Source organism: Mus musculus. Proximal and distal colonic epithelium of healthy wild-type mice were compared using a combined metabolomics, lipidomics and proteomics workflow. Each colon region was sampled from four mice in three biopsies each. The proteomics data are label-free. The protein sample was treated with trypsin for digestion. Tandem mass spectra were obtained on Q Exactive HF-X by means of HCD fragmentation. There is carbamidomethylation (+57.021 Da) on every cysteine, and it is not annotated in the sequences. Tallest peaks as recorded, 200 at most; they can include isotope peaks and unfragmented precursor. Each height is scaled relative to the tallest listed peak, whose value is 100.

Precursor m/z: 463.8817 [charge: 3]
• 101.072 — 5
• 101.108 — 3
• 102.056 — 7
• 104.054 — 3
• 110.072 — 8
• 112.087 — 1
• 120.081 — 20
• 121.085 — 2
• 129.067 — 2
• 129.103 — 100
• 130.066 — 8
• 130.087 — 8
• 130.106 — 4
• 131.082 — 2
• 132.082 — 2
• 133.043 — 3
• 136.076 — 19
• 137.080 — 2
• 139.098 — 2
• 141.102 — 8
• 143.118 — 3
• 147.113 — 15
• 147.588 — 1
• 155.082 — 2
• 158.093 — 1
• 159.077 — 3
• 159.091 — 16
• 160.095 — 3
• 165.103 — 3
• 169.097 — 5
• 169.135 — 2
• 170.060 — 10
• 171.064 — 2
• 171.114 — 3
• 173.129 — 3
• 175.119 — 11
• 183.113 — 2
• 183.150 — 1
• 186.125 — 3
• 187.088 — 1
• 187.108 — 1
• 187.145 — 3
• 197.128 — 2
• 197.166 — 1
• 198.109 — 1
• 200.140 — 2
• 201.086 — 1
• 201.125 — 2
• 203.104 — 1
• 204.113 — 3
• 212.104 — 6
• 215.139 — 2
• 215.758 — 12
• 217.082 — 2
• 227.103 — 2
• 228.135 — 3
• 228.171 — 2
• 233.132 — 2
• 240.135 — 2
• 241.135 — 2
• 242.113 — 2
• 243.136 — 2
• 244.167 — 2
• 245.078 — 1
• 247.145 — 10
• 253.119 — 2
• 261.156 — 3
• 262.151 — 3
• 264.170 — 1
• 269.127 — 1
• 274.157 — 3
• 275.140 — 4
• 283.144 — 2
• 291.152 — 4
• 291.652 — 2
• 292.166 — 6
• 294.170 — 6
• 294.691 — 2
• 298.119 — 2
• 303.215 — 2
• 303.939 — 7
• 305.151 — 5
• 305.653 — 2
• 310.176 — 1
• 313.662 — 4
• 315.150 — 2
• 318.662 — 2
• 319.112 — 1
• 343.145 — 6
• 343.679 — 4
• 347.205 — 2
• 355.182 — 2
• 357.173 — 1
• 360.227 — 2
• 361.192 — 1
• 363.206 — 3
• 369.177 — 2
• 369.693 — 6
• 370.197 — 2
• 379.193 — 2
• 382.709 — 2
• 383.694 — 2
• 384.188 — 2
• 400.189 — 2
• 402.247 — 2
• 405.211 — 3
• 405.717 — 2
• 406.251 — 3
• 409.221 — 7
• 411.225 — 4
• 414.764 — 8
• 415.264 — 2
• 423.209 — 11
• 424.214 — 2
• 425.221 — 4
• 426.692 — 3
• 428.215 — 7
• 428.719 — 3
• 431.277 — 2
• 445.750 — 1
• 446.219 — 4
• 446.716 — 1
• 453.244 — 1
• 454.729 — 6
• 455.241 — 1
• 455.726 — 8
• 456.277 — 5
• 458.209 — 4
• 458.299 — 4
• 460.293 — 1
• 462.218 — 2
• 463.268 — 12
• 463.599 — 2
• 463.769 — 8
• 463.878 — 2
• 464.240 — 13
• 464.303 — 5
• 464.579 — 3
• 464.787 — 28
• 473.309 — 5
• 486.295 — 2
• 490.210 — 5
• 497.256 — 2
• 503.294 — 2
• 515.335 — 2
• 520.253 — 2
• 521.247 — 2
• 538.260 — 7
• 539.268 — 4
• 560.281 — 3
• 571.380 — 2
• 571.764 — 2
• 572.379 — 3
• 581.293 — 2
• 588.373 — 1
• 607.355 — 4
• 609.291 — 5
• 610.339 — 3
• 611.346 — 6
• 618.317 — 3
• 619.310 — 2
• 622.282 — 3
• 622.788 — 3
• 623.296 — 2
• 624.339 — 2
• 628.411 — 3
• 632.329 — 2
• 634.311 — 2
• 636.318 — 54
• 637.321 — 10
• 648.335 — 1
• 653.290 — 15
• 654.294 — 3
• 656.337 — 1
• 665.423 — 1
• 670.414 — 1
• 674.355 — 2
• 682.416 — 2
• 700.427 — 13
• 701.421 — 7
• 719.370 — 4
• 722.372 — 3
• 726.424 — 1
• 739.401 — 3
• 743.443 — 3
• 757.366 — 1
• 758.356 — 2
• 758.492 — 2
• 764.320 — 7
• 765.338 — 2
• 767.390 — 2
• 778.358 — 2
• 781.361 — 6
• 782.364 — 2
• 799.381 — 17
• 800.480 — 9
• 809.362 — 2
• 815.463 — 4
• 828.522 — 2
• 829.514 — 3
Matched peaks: y(1) +R (175.119), y(2) +S (262.151), y(3) +F (409.221), y(4) +E (538.260), y(5) +D (653.290), y(6) +Q (781.361), b(2) +RH (294.170), b(2)++ (147.588), b(3) +E (423.209), b(4) +W (609.291), b(4)++ (305.151), b(5)++ +Q (369.177), b(6)++ +D (426.692), y(1)-NH3 (158.093), y(4)-H2O (520.253), y(4)-NH3 (521.247), y(6)-NH3 (764.320), b(3)-H2O++ (203.104), a(4) (581.293), precursor-NH3+++ (458.209), immonium Q (101.072), immonium E (102.056), immonium H (110.072), immonium R-NH3 (112.087), immonium F (120.081), immonium W (159.091), immonium F isotope (121.085), immonium W isotope (160.095), b(4)++ isotope (305.653), b(3) isotope (424.214), y(5) isotope (654.294), y(6) isotope (782.364)
Proposed peptide: RHEWQDEFSR
Probability: 0.99
Other candidates: n/a
Modified residues: none
Calculated mass: 1388.6222 Da
Explained intensity: 19%
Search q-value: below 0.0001
Protein: F-box only protein 4 (Fbxo4, Q8CHQ0)
Species: Mus musculus
Precursor neutral mass: 1388.623 Da
Likely also present: KYPNMFK (2+), giving y(1) (147.113), b(2) (292.166), y(3) (425.221), y(4) (539.268), y(5) (636.318), y(6) (799.381)